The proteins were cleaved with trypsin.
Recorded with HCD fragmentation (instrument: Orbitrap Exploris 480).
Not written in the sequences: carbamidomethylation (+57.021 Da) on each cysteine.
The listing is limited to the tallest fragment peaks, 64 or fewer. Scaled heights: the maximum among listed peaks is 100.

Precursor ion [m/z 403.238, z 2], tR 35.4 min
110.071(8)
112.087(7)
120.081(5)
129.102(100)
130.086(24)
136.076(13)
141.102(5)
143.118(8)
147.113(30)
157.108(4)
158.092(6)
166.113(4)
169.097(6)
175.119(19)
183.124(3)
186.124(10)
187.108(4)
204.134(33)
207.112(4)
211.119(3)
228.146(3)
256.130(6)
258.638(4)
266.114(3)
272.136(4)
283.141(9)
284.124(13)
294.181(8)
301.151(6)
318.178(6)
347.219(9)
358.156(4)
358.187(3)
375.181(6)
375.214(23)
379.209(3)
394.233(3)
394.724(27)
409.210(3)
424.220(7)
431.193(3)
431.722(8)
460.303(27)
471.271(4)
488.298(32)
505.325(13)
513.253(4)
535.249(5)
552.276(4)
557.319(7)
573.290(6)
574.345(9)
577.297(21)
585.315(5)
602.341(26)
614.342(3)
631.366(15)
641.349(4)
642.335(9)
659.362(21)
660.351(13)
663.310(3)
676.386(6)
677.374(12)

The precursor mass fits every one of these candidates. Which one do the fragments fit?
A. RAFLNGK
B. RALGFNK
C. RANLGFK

Select A (RAFLNGK). Matched b and y ions by option: 8 for A, 3 for B and 4 for C.

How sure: high
Peak assignments: Imm-R-NH3 = 112.087, Imm-F = 120.081, y1-H2O = 129.102, y1-NH3 = 130.086, y1 = 147.113, y2-H2O = 186.124, y2-NH3 = 187.108, y2 = 204.134, b2-NH3 = 211.119, b2 = 228.146, y3-NH3 = 301.151, y3 = 318.178, a3 = 347.219, b3-NH3 = 358.187, b3 = 375.214, precursor-H2O++ = 394.233, precursor-NH3++ = 394.724, a4 = 460.303, b4-NH3 = 471.271, b4 = 488.298, a5 = 574.345, b5-NH3 = 585.315, b5 = 602.341, a6 = 631.366, b6-H2O = 641.349, b6-NH3 = 642.335, b6 = 659.362